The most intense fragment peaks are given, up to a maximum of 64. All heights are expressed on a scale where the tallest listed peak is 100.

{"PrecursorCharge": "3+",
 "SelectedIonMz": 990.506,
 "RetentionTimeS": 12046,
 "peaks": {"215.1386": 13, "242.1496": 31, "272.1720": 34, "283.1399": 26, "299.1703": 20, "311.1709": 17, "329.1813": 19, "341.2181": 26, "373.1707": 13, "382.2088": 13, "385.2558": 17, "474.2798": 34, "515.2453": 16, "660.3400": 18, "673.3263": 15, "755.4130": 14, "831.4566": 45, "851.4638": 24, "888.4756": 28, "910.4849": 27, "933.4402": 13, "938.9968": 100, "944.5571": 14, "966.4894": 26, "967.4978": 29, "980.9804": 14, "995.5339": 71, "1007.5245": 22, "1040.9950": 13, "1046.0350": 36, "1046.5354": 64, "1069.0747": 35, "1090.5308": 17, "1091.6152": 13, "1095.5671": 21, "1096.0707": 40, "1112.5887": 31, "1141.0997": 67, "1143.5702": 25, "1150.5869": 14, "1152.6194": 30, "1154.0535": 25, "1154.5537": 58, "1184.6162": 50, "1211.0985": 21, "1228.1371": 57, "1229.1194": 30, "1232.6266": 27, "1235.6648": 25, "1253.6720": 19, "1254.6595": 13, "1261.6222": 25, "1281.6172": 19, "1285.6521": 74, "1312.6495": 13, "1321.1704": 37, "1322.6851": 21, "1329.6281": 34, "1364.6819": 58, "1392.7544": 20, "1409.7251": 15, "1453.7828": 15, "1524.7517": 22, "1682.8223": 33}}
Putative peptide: AAVSADSSGSFIGGGELASLK(cam)SFIADGNKR (confidence 70%)
Precursor neutral mass: 2968.496 Da
Ions assigned:
| m/z | ion |
|---|---|
| 474.28 | y4 |
| 660.34 | y6 |
| 1007.52 | y9 |
| 1392.75 | y12 |
| 910.48 | y17²⁺ |
| 939.00 | y18²⁺ |
| 995.53 | y19²⁺ |
| 1069.07 | y20²⁺ |
| 1112.59 | y21²⁺ |
| 1141.10 | y22²⁺ |
| 1184.62 | y23²⁺ |
| 1228.14 | y24²⁺ |
| 1285.65 | y25²⁺ |
| 1321.17 | y26²⁺ |
| 1364.68 | y27²⁺ |
| 242.15 | b3 |
| 329.18 | b4 |
| 515.25 | b6 |
| 755.41 | y7-H2O |
| 1312.65 | y26-NH3²⁺ |
| 311.17 | b4-H2O |
| 382.21 | b5-H2O |
| 1090.53 | b23-NH3²⁺ |
| 373.17 | int VSAD |

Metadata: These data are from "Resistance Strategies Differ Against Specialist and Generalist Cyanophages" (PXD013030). The study examines how naturally resistant marine Synechococcus cyanobacteria resist infection by specialist and generalist cyanophages, and whether resistance acts outside the cell (blocking entry) or inside it (arrest during infection). Proteomics was run on cyanobacterial cultures infected with cyanophages, plus an uninfected culture. Experimental condition: organism: Synechococcus; treatment: cyanophage infection. Proteins were proteolysed with trypsin. Tandem mass spectra were obtained on Q Exactive by means of HCD fragmentation.